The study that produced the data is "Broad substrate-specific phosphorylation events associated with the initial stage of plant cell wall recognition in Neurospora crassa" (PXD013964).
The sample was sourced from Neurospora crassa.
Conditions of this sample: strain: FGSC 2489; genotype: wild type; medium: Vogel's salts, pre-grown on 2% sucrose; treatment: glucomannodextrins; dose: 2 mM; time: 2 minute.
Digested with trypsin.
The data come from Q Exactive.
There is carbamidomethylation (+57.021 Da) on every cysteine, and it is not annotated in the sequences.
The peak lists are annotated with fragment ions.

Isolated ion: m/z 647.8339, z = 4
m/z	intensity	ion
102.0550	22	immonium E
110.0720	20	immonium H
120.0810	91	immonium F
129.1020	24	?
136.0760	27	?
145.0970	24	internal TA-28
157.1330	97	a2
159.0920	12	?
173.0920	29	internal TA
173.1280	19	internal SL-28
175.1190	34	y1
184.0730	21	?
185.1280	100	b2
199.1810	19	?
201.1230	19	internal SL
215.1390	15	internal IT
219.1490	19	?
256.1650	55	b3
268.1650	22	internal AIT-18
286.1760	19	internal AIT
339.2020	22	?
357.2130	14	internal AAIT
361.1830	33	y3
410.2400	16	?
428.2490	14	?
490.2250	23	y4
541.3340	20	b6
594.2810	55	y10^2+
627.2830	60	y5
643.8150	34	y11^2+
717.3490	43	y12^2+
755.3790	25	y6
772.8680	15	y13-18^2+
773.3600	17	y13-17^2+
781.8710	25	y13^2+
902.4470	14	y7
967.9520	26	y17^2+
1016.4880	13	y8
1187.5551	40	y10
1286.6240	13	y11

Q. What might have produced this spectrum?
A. LAAITALGDSLEFVGNNFKHEGER
Certainty: 98%

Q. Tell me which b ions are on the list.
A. b2, b3 and b6.